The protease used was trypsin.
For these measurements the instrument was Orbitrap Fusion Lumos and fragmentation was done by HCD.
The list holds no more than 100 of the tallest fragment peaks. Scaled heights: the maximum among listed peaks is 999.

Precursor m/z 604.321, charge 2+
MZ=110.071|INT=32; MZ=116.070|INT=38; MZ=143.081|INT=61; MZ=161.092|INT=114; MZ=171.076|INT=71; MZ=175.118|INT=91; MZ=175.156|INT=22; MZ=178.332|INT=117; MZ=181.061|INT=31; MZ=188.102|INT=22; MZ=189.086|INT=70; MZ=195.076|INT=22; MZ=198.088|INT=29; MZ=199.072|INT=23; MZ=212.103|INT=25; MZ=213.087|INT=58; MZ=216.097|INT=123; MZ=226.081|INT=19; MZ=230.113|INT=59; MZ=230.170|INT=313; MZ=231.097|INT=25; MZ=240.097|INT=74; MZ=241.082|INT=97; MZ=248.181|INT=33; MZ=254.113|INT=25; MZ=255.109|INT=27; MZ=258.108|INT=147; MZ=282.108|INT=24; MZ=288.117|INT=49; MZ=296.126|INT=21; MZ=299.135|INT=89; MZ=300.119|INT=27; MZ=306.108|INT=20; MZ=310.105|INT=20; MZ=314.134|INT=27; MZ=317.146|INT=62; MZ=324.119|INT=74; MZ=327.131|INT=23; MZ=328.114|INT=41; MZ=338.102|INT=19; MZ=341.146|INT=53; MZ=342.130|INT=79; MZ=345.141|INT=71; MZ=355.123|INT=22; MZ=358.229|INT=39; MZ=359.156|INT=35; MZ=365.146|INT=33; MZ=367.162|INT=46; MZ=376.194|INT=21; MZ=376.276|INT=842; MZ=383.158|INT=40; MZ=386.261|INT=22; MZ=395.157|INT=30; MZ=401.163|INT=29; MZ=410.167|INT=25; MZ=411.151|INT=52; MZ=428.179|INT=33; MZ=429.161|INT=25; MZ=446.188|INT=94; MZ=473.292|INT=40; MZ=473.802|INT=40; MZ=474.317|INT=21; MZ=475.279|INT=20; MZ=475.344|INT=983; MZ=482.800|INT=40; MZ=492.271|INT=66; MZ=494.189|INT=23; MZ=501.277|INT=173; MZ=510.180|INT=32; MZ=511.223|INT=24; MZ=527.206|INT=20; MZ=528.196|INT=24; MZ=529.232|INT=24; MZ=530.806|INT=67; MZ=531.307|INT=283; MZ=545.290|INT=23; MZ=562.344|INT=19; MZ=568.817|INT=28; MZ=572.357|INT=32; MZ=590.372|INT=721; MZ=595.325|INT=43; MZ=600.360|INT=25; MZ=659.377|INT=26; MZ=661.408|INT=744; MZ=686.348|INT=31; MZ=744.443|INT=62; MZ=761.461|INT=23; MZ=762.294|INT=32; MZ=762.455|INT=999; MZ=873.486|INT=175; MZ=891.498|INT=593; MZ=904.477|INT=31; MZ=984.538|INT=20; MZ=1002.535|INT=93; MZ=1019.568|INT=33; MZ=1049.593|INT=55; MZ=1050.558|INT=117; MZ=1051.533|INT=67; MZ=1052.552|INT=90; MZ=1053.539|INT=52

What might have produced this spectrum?
TSQETADVK[TMT6plex]
Estimated probability: 99%
Other contenders: none found

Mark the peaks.
161.092 [a2]; 171.076 [b2-H2O]; 188.102 [int. SQ-CO]; 189.086 [b2]; 198.088 [int. SQ-H2O]; 213.087 [int. ET-H2O]; 216.097 [int. SQ]; 230.113 [int. QE-CO]; 230.170 [cleaved tag]; 231.097 [int. ET]; 240.097 [int. QE-H2O]; 258.108 [int. QE]; 288.117 [int. TAD]; 299.135 [b3-H2O]; 300.119 [b3-NH3]; 317.146 [b3]; 327.131 [int. SQE-H2O]; 341.146 [int. QET-H2O]; 345.141 [int. SQE]; 359.156 [int. QET]; 376.276 [y1]; 428.179 [b4-H2O]; 429.161 [b4-NH3]; 446.188 [b4]; 475.344 [y2]; 501.277 [y7-H2O(2+)]; 545.290 [y8-NH3(2+)]; 572.357 [y3-H2O]; 590.372 [y3]; 661.408 [y4]; 744.443 [y5-H2O]; 762.455 [y5]; 873.486 [y6-H2O]; 891.498 [y6]; 1002.535 [y7-NH3]